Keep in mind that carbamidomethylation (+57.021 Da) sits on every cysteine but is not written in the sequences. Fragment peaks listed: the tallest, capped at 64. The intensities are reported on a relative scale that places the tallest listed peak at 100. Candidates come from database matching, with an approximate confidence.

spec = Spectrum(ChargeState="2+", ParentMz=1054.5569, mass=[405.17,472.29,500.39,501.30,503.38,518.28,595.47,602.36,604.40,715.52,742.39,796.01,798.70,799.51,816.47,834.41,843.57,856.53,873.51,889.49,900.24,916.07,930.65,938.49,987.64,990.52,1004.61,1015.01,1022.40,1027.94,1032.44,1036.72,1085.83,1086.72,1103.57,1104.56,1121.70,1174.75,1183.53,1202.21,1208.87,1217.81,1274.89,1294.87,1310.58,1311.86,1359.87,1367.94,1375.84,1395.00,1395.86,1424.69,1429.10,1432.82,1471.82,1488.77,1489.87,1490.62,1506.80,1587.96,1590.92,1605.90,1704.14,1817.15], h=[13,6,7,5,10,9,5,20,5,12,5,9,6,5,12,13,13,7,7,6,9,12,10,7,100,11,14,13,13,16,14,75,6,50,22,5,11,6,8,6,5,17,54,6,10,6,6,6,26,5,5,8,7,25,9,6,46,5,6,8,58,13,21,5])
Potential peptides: {"QYLITGGTGMVGSQLVNEIK": "99%"}
PTMs: none
Elemental formula: C92H154N24O30S
Explained intensity: 68%
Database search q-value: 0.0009
From protein: Epimerase family protein SAV0769 (SAV0769, Q99VK8)
Species: Staphylococcus aureus
Stretches of unproven order: N17-K20
Fragment matches: 503.38 y4, 715.52 y6, 843.57 y7, 930.65 y8, 987.64 y9, 1086.72 y10, 1217.81 y11, 1274.89 y12, 1375.84 y13, 1432.82 y14, 1489.87 y15, 1590.92 y16, 796.01 y16 2+, 1704.14 y17, 1817.15 y18, 990.52 y19 2+, 405.17 b3, 518.28 b4, 834.41 b8, 1121.70 b11, 1506.80 b15, 1605.90 b16, 1471.82 y15-H2O, 900.24 y18-H2O 2+, 500.39 b4-H2O, 816.47 b8-H2O, 873.51 b9-H2O, 1004.61 b10-H2O, 1103.57 b11-H2O, 1488.77 b15-H2O, 1587.96 b16-H2O, 602.36 b5-NH3 or y5

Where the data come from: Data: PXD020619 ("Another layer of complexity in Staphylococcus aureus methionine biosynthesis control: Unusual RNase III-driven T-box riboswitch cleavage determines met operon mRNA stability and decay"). The sample under study is from Staphylococcus aureus subsp. aureus str. Newman. The sample: strain: Newman; material: cells; medium: chemically defined medium without methionine; treatment: methionine addition after methionine deprivation; dose: 10 mM methionine. Proteolytic enzyme: trypsin. The fragment scans are low resolution (about ±0.5 m/z).